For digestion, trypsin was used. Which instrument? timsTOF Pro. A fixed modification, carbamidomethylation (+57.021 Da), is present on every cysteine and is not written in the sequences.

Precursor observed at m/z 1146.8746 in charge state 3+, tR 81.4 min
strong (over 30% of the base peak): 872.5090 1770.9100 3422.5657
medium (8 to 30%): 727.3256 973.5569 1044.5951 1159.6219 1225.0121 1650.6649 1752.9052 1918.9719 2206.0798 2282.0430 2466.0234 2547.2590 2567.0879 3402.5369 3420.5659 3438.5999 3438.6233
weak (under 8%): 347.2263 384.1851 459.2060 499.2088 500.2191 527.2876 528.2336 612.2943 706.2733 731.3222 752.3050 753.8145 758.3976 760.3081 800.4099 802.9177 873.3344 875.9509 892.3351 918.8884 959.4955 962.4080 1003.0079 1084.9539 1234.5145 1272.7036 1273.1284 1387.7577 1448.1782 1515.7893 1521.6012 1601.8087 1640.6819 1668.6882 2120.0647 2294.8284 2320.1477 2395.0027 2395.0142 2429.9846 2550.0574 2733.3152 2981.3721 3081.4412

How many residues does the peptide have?
Its length is 32 residues.

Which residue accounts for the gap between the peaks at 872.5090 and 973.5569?
Peak-to-peak difference 101.0479; matches threonine (T), residue mass 101.0477.

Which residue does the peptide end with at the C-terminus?
Residue: lysine (K).

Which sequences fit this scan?
#1 DEITSCGENNLSNSFPASQDLDATPESVITVK	99%

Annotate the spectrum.
y17 1770.91 | y8 872.51 | y9 973.56 | y21 2206.08 | p 3438.60 | y11 1159.62 | y10 1044.60 | b24 2567.09 | b23 2466.02 | b15-H2O 1650.66 | y17-H2O 1752.91 | y24 2547.26 | y12 1272.70 | y14 1515.79 | b4 459.21 | y3 347.23 | b14 1521.60 | b15 1668.69 | y14^2+ 758.40 | y19^2+ 1003.01 | b22 2395.00 | b24-NH3 2550.06 | internal PASQDL 612.29 | b8 892.34 | y26 2733.32 | internal PASQ 384.19 | b6 706.27 | y18^2+ 959.50 | a15 1640.68 | y29 3081.44 | b5-H2O 528.23

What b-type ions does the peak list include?
b4, b6, b8, b14, b15, b22, b23 and b24.

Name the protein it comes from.
LOW QUALITY PROTEIN: vitellogenin 3, phosvitinless (vtg3, A0A9Q9YLM5, Cyprinus carpio), residues 1048 to 1079 (shared; other genes: 6).

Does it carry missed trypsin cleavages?
Missed cleavages: none.

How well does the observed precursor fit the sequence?
theoretical_mz=1146.8666; error=+7.0 ppm.